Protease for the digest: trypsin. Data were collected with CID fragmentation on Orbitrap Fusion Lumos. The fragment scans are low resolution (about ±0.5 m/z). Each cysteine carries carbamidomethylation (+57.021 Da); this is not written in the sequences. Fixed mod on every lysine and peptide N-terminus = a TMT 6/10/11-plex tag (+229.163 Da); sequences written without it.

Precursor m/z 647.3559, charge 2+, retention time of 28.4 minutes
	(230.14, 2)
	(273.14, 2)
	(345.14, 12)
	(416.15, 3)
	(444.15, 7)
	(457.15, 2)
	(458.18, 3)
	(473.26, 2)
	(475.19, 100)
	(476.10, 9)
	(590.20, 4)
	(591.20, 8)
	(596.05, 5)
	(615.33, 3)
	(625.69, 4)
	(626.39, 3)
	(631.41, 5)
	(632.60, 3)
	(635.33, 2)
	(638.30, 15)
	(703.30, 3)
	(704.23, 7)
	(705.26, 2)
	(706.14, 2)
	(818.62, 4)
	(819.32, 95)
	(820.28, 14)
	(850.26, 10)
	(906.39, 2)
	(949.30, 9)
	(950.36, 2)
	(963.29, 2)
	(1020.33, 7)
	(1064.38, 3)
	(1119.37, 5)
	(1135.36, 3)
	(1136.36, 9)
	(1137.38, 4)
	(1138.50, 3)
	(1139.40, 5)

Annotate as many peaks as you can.
475.19 → y5
590.20 → y6
703.30 → y7
850.26 → y8
949.30 → y9
345.14 → b1
444.15 → b2
591.20 → b3
704.23 → b4
819.32 → b5
906.39 → b6
963.29 → b7
1020.33 → b8
1119.37 → b9
457.15 → y5-H2O
458.18 → y5-NH3
416.15 → a2
638.30 → prec-H2O++
476.10 → y5 isotope
705.26 → b4 isotope
820.28 → b5 isotope
950.36 → y9 isotope

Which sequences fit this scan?
DVFIDSGGVR
P(correct): 99%

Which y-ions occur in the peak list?
y5, y6, y7, y8 and y9.

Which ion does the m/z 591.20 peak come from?
m/z 591.20 is assigned as b3, that is, the first 3 residues (DVF), charge 1+.